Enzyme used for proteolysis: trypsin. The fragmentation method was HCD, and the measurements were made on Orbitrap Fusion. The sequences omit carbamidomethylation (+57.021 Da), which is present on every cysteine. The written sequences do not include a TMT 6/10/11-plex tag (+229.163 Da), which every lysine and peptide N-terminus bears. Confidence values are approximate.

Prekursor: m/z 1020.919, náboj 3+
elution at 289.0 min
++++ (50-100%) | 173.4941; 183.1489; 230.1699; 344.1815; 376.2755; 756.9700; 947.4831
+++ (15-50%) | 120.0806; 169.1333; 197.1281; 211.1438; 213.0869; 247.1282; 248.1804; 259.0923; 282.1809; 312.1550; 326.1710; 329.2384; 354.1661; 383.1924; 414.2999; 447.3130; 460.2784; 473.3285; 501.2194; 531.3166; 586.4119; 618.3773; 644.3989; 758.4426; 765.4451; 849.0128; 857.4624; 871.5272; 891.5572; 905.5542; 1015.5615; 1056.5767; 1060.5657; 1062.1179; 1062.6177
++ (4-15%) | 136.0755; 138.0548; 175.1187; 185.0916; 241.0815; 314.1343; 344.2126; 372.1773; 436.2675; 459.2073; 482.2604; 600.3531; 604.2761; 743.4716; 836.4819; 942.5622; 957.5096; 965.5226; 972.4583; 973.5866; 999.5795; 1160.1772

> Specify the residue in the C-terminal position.
That is aspartate (D).

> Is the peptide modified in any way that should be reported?
The answer is no.

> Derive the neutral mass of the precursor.
Subtract 1.00728 from the m/z and multiply the result by 3: 3059.735 Da.

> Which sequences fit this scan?
VMAINLAGVGKPSLPSEPVVALDPID
Estimated confidence: almost certain

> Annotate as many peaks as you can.
| m/z | ion |
|---|---|
| 247.1282 | y2 |
| 344.1815 | y3 |
| 459.2073 | y4 |
| 329.2384 | b1 |
| 460.2784 | b2 |
| 531.3166 | b3 |
| 644.3989 | b4 |
| 758.4426 | b5 |
| 871.5272 | b6 |
| 942.5622 | b7 |
| 999.5795 | b8 |
| 756.9700 | b11(2+) |
| 849.0128 | b13(2+) |
| 905.5542 | b14(2+) |
| 1062.1179 | b17(2+) |
| 1160.1772 | b19(2+) |
| 326.1710 | y3-H2O |
| 314.1343 | internal PSE |
| 482.2604 | internal PSLPS |
| 230.1699 | intact tag |
| 1062.6177 | b17(2+) M+1 |